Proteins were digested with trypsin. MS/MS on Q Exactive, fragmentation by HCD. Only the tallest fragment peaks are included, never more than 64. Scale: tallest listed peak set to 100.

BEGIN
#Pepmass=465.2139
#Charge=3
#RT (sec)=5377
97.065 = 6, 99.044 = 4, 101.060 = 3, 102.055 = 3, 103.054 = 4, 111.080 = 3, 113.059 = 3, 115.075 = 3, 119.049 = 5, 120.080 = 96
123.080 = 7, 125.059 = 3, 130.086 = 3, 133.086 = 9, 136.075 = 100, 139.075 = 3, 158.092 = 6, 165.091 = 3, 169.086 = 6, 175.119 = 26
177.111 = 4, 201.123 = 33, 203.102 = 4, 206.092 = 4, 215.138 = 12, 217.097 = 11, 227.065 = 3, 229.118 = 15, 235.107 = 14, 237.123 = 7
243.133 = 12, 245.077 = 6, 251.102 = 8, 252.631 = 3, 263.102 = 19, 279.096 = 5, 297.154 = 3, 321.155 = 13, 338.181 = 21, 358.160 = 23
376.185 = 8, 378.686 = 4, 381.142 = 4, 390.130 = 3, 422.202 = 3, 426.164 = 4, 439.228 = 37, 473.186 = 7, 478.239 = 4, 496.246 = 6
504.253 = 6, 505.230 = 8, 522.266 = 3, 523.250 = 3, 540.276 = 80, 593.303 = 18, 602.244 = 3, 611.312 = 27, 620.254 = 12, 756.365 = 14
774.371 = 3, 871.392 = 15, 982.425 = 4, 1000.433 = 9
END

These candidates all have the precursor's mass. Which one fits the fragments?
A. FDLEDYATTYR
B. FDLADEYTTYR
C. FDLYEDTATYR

Option A: FDLEDYATTYR. b and y ions that find a matching peak: 10 for A, 6 for B and 6 for C.

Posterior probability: 99%
Fragment annotation:
175.119,y1
338.181,y2
439.228,y3
540.276,y4
611.312,y5
774.371,y6
263.102,b2
376.185,b3
505.230,b4
620.254,b5
158.092,y1-NH3
321.155,y2-NH3
422.202,y3-NH3
522.266,y4-H2O
523.250,y4-NH3
593.303,y5-H2O
297.154,y5-H2O(2+)
756.365,y6-H2O
378.686,y6-H2O(2+)
871.392,y7-H2O
1000.433,y8-H2O
602.244,b5-H2O
235.107,a2
201.123,int. DL-CO
203.102,int. TT
215.138,int. LE-CO
227.065,int. ED-H2O
229.118,int. DL
243.133,int. LE
245.077,int. ED
251.102,int. DY-CO
279.096,int. DY
358.160,int. DLE
473.186,int. DLED
102.055,imm(E)
120.080,imm(F)
136.075,imm(Y)